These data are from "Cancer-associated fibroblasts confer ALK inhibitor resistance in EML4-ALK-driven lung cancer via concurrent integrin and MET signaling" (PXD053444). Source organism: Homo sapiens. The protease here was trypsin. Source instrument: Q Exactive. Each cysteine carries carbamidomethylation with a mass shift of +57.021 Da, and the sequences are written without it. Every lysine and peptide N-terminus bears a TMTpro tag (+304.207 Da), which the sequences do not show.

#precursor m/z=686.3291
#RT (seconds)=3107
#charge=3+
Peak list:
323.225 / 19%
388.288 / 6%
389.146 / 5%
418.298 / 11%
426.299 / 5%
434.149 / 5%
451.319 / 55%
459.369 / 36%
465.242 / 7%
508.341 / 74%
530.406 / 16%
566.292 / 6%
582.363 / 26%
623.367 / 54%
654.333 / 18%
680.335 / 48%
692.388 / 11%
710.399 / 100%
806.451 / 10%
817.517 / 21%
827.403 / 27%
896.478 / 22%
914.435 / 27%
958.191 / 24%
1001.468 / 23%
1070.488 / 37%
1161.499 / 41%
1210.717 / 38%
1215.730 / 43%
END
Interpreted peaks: [(710.399, "y4"), (508.341, "y2"), (451.319, "y1"), (623.367, "y3"), (680.335, "b3"), (1161.499, "b7"), (827.403, "b4"), (914.435, "b5"), (1001.468, "b6"), (896.478, "y5"), (692.388, "y4-H2O"), (465.242, "b1"), (566.292, "b2"), (389.146, "int(WSD)"), (434.149, "int(SCW)")]
Top candidate: CTNFSSCWSDGK (0.99)
Modifications: only the fixed ones
Chemical formula: C75[13C]14H135N19[15N]4O28S2
Monoisotopic mass: 2055.9639 Da
Matched intensity: 62%
Source protein: Microtubule-actin cross-linking factor 1, isoforms 1/2/3/4/5 (MACF1, Q9UPN3)
Protein positions: 216-227
Species: Homo sapiens
Order not shown by the fragments: none